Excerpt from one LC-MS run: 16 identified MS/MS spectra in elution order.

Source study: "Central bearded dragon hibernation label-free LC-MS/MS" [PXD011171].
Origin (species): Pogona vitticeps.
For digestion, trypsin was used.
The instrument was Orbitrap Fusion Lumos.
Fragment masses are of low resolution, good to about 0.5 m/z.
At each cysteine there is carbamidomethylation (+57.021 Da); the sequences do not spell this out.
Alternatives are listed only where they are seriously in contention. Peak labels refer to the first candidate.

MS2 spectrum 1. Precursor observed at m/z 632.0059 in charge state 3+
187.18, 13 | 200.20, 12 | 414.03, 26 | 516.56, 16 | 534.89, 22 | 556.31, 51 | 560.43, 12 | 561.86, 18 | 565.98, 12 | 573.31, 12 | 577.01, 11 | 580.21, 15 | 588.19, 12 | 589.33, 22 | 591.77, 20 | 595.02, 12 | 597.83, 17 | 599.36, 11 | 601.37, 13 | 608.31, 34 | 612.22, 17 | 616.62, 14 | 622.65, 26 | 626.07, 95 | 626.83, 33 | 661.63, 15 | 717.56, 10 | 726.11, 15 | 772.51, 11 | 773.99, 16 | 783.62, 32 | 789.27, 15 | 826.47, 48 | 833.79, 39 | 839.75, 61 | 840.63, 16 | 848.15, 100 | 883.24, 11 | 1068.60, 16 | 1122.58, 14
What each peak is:
mz,ion
848.15,y15++
556.31,b5-NH3
826.47,y7
608.31,y16+++
783.62,y14++
414.03,y7++
534.89,b10++
561.86,y10++
1068.60,b10
726.11,y13++
661.63,y12++
1122.58,y10
200.20,b2
565.98,y15+++
573.31,b5
772.51,b7
Peptide candidates: {"AKEDEAKPAKPEEARPK": "fairly high, 90%"}

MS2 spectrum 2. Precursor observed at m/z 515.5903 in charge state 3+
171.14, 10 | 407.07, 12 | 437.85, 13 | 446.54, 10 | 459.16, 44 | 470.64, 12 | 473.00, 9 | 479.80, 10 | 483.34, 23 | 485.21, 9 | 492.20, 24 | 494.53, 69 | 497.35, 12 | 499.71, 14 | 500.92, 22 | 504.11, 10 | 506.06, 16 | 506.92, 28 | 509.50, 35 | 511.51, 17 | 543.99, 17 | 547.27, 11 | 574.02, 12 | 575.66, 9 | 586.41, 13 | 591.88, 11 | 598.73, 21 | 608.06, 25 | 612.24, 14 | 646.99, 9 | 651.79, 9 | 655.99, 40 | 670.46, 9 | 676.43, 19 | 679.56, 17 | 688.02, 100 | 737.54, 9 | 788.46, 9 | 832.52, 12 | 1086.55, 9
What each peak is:
mz,ion
688.02,y12++
459.16,b4 or y12+++
509.50,precursor-H2O+++
608.06,y11++
492.20,y13+++
676.43,y6
543.99,y10++
407.07,y7++
547.27,y5
171.14,b2
737.54,y13++
1086.55,y10
651.79,b12++
Peptide candidates: {"AVCKATTHEVM(+15.99)GPK": "high, 99%"}

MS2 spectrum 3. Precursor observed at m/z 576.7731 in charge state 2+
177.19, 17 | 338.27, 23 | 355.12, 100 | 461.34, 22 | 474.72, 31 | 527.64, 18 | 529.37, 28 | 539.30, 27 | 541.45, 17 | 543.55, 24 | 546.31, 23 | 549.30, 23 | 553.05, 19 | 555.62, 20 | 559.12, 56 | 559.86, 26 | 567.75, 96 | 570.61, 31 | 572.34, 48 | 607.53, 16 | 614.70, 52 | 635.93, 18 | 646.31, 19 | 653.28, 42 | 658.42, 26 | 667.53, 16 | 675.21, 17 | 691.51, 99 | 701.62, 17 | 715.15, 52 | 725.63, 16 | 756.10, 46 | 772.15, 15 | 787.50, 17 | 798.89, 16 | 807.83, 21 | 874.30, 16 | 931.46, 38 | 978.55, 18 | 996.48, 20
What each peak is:
mz,ion
567.75,precursor-H2O++
474.72,y9++
529.37,y5-NH3
658.42,y6-NH3
546.31,y5
338.27,y6++
646.31,b7-H2O
978.55,b10
675.21,y6
177.19,a2
Peptide candidates: {"GFGSEEGSRAR": "fairly high, 90%"}

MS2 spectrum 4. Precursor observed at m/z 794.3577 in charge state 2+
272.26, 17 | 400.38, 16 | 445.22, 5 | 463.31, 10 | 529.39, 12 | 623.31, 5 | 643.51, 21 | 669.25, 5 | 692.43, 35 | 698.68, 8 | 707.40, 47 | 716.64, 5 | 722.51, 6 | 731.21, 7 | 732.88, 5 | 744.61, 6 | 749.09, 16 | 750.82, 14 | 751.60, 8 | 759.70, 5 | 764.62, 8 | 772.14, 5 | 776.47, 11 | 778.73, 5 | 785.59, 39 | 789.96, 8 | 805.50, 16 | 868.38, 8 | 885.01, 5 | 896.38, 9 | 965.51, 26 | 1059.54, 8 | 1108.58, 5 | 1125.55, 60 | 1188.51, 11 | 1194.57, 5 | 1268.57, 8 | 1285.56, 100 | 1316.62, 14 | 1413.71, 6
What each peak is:
mz,ion
1285.56,y9
1125.55,y8
707.40,y10++ or b11++
785.59,precursor-H2O++
692.43,y5
965.51,y7
643.51,y9++
272.26,y2
805.50,y6
400.38,y3
750.82,y11++
1316.62,b10
529.39,y4
1188.51,b9
463.31,b4
896.38,b7
1059.54,b8
868.38,a7
1268.57,y9-NH3
1108.58,y8-NH3
623.31,b5
445.22,b4-H2O
Peptide candidates: {"SSKCCCIYEKPR": "high, 99%"}

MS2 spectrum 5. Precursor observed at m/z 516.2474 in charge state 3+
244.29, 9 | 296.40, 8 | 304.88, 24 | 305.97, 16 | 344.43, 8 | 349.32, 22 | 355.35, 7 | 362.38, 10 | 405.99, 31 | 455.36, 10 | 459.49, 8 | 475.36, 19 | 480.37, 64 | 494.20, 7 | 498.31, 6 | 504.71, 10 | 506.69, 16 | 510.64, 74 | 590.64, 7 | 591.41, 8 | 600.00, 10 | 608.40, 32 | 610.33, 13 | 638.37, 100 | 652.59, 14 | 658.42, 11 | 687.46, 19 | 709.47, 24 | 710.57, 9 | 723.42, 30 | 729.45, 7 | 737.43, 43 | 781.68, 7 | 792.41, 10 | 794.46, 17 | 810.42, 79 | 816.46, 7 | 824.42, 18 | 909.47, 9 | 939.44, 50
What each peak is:
mz,ion
638.37,b6
810.42,y7
510.64,precursor-H2O+++
480.37,y4
939.44,b9
737.43,b7
608.40,y5
405.99,y7++
723.42,y6
304.88,y5++
349.32,y3
475.36,b5
824.42,b8
652.59,y12++
610.33,a6
792.41,y7-H2O
455.36,y8++
600.00,b11++ or y11-H2O++
362.38,y6++
909.47,y8
244.29,b2
Peptide candidates: {"SRSSGYVSDKMSSR": "high, 99%"}

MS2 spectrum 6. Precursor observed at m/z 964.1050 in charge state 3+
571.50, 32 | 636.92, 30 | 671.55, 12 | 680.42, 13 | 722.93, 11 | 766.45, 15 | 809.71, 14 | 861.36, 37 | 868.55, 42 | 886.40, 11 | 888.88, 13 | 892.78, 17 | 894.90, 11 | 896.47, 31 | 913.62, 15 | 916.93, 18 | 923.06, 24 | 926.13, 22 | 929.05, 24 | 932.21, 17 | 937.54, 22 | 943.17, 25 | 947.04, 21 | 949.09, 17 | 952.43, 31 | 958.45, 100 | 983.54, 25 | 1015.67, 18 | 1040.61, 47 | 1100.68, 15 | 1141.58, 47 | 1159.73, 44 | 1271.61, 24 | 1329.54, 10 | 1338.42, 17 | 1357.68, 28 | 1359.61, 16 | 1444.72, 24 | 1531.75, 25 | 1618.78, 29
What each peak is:
mz,ion
1040.61,y10
1141.58,y11
1159.73,b10
861.36,b7
571.50,y11++
896.47,y8
636.92,b11++
1618.78,y16
1357.68,y13
1531.75,y15
983.54,y9
1444.72,y14
926.13,b17++
916.93,b17-H2O++
1015.67,y20++
892.78,y25+++
1338.42,y25++
1359.61,b12
766.45,y15++
680.42,b12++
722.93,y14++
Peptide candidates: {"SQQCRNSPSNLSSSSETGSGGSTYRQK": "high, 99%"}

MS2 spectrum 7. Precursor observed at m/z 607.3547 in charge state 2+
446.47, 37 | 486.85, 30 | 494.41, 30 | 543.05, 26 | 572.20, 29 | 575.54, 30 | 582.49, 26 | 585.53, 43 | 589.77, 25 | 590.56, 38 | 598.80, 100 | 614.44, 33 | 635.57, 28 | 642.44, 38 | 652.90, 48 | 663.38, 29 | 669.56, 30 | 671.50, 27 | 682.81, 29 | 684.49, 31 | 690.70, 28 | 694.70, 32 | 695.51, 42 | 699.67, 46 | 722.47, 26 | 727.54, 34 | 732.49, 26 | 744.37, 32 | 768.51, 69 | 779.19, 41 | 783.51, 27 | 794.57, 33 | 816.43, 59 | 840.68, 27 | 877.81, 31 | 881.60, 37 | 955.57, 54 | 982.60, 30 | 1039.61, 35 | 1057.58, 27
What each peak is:
mz,ion
598.80,precursor-H2O++
768.51,b6
816.43,y7
881.60,b7
446.47,y4
1039.61,b9
982.60,b8
575.54,y5
486.85,y8++
671.50,y6-NH3
Peptide candidates: {"IQRQLEITGR": "high, 99%"}

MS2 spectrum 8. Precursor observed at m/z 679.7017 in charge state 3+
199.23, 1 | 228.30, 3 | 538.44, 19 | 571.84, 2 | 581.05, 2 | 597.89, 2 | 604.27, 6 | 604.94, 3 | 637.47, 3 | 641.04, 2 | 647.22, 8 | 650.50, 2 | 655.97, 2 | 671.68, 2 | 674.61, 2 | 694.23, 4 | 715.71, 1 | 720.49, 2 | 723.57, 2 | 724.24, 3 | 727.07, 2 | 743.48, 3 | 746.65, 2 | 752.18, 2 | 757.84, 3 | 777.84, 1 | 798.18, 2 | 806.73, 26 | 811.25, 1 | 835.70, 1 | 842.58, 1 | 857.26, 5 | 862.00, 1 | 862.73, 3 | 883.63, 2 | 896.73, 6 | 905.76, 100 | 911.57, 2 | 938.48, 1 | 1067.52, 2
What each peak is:
mz,ion
905.76,y16++
806.73,y14++
604.27,y16+++
857.26,y15++
694.23,y12++
757.84,y13++
743.48,y6
228.30,b2
637.47,y11++
Peptide candidates: {"VKPTPQLLSQSDRPMSPR": "high, 99%"}

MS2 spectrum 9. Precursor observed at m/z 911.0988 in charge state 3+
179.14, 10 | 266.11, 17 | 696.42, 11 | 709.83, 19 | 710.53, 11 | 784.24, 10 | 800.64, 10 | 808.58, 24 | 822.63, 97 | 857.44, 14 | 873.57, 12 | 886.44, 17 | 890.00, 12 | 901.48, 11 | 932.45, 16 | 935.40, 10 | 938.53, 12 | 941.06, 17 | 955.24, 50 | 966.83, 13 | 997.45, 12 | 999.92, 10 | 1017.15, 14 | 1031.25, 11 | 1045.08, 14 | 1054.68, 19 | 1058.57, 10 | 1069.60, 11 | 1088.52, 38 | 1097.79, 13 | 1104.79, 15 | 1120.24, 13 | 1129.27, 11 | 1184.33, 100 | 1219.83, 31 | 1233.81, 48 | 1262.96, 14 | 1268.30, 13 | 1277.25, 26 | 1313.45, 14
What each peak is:
mz,ion
1184.33,b23++
822.63,b16++
955.24,b19++
1233.81,b24++
1088.52,y10
1219.83,b11
1277.25,b25++
709.83,b14++
266.11,y2
1045.08,b21-H2O++
1313.45,y12
1268.30,b25-H2O++
179.14,y1
Peptide candidates: {"SRSRTLSQSSEAGAPQPPAPTMEVSC": "fairly high, 90%"}

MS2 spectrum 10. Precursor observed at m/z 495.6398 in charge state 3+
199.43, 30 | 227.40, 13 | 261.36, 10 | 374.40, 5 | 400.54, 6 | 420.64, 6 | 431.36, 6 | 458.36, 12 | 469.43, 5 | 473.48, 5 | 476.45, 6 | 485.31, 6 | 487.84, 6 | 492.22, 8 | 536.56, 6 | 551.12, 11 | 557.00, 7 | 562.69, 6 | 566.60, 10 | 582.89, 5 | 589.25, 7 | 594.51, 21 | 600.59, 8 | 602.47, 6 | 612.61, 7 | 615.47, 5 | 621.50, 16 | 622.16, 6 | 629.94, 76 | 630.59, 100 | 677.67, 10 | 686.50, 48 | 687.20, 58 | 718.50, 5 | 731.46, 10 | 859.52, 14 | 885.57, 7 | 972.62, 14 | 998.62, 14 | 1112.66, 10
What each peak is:
mz,ion
629.94,y11++
686.50,y12++
594.51,y10++
972.62,y8
859.52,y7
227.40,b2
458.36,y12+++
551.12,y9++
261.36,y2
677.67,y12-H2O++
731.46,y6
602.47,y5
473.48,y4
374.40,y3
Peptide candidates: {"ILASKLKEEVINK": "high, 99%"}

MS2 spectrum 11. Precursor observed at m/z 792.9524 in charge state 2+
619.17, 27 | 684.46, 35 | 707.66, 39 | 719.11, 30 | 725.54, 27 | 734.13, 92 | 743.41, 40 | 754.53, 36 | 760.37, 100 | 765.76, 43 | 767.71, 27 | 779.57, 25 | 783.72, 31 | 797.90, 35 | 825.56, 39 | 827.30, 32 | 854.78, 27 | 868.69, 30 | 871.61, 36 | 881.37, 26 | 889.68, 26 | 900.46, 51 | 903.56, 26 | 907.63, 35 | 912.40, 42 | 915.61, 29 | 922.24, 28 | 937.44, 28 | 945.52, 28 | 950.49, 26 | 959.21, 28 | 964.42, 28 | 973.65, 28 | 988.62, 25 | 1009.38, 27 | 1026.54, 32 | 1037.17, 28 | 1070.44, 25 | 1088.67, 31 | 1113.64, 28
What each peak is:
mz,ion
743.41,y6
871.61,y7
783.72,precursor-H2O++
1113.64,y9
Peptide candidates: {"VKEDLEKVNEILR": "fairly high, 90%"}

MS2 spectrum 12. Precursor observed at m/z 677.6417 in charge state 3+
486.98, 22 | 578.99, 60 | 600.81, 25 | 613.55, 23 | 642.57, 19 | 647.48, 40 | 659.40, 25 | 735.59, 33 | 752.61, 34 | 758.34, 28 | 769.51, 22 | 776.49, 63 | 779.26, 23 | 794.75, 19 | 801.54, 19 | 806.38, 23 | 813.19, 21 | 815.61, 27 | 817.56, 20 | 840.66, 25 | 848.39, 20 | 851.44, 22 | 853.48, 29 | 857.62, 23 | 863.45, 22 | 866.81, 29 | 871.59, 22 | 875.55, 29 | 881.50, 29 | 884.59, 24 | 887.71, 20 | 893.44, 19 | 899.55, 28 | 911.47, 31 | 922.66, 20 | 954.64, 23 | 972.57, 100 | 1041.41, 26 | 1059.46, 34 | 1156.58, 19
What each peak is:
mz,ion
972.57,y9
776.49,y7
578.99,b9++
647.48,y6
752.61,b6
1059.46,b8
881.50,b7-H2O
875.55,y8
899.55,b7
486.98,y9++
1156.58,b9
Peptide candidates: {"QKFCGMFCPVEGSLENK": "fairly high, 90%"}

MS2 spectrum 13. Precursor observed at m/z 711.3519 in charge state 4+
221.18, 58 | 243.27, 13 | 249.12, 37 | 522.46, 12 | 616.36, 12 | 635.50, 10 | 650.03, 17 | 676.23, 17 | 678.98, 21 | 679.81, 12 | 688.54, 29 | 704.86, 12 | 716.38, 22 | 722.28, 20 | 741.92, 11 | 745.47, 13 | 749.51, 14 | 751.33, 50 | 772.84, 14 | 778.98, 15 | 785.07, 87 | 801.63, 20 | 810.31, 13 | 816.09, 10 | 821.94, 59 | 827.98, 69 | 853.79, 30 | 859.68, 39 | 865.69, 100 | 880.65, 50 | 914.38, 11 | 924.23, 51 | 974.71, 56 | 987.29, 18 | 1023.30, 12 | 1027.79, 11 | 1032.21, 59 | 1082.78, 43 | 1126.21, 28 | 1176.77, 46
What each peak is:
mz,ion
865.69,y23+++
785.07,y21+++
827.98,y22+++
1032.21,y18++
221.18,a2
974.71,y17++
924.23,y16++
880.65,y15++
751.33,y20+++
1176.77,y21++
1082.78,y19++
249.12,b2
688.54,y18+++
1126.21,y20++
801.63,y13++
722.28,y19+++
650.03,y17+++
522.46,y9++
616.36,y16+++
Peptide candidates: {"TFLETSTDTSGTNEWEKRLSTSPVR": "high, 99%"}

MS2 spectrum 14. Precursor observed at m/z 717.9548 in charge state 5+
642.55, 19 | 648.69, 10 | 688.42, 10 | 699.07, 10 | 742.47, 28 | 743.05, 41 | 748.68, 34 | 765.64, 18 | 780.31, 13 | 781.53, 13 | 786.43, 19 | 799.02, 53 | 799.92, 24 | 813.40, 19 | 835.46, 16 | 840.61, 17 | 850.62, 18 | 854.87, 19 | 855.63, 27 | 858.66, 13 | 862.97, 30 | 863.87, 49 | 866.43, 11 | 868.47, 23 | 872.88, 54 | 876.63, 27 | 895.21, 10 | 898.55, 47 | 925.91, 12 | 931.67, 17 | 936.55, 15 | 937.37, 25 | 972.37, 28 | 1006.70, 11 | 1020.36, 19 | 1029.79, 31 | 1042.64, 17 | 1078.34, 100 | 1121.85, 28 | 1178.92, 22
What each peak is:
mz,ion
1078.34,y18++
799.02,y13++
1029.79,y17++
862.97,y14++
972.37,y16++
1121.85,y19++
1178.92,y20++
642.55,y10++ or y16-H2O+++
931.67,b17++ or y24+++
936.55,y15++
699.07,y11++
Peptide candidates: {"VADLEHETTSFNSPDAFKISIPVRNNYMYAR": "high, 99%"}

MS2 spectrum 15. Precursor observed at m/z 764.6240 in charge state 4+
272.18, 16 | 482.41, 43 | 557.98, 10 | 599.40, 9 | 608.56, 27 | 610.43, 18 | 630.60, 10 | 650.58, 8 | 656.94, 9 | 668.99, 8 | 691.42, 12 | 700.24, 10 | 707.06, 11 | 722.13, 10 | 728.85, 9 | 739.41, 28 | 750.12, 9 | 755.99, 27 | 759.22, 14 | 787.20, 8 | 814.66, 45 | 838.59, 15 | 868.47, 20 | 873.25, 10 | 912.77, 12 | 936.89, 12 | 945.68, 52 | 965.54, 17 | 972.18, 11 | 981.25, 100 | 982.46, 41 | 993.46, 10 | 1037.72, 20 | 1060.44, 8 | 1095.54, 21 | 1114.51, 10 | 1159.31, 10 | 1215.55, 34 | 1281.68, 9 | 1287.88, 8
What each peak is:
mz,ion
981.25,b17++
945.68,b16++
814.66,b14++
482.41,y4
982.46,y8
1215.55,b10
739.41,y6
608.56,b10++
1095.54,y9
868.47,y7
1037.72,b18++
610.43,y5
965.54,y8-NH3
272.18,y2
936.89,b16-NH3++ or b16-H2O++
557.98,b9++
700.24,b12++
1114.51,b9
1159.31,b20++
656.94,b11++
1281.68,y11
1287.88,b22++
Peptide candidates: {"IRHFSQSEETPSEVFDALNEEQPLPR": "high, 99%"}

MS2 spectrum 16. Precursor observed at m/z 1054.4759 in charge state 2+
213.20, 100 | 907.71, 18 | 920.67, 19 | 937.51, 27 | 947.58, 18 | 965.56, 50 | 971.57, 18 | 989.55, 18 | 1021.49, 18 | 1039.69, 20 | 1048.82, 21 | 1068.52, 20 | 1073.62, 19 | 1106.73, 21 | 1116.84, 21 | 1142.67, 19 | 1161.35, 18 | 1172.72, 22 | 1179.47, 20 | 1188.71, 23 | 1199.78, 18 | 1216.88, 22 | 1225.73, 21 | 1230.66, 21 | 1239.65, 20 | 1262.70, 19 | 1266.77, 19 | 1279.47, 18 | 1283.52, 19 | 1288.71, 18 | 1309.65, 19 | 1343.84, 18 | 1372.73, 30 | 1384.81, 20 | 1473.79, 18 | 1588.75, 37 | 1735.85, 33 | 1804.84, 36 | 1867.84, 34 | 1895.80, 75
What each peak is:
mz,ion
213.20,y2
1895.80,b16
965.56,b9
1588.75,b14
1735.85,b15
1372.73,b12
937.51,a9
1225.73,b11
1262.70,y10-H2O
947.58,b9-H2O
1473.79,b13
Peptide candidates: {"ISAEDALQHPYFTDFCPP": "fairly high, 90%"}